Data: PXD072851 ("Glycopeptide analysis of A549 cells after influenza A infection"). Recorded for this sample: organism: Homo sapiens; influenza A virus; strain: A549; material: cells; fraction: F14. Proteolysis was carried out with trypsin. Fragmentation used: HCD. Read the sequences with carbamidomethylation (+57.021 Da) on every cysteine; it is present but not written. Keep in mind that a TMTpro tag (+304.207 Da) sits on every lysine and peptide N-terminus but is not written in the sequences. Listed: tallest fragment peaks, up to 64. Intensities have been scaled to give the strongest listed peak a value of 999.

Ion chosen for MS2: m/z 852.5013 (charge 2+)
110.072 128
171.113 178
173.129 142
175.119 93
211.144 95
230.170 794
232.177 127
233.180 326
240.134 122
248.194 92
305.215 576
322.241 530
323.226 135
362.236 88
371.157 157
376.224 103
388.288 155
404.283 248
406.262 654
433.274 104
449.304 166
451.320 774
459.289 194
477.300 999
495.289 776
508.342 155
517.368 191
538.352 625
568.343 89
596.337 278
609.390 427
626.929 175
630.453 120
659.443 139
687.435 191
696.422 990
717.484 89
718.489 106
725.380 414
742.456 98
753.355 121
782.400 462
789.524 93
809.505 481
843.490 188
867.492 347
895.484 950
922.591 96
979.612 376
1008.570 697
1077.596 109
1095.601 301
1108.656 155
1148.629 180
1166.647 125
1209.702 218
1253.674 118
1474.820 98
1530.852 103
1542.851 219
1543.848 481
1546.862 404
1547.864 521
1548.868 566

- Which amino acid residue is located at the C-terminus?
  K = lysine.

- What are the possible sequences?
  W[Trp->Kynurenin]TEGLISASK (probable)

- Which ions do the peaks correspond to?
  - internal GL, 171.113
- whole tag, 305.215
- y1, 451.320
- b1, 495.289
- y2, 538.352
- a2, 568.343
- b2, 596.337
- y3, 609.390
- y4, 696.422
- b3, 725.380
- b4, 782.400
- y5, 809.505
- precursor-H2O++, 843.490
- a5, 867.492
- b5, 895.484
- y6, 922.591
- y7, 979.612
- b6, 1008.570
- b7-H2O, 1077.596
- b7, 1095.601
- y8, 1108.656
- b8-H2O, 1148.629
- b8, 1166.647
- y9, 1209.702
- b9, 1253.674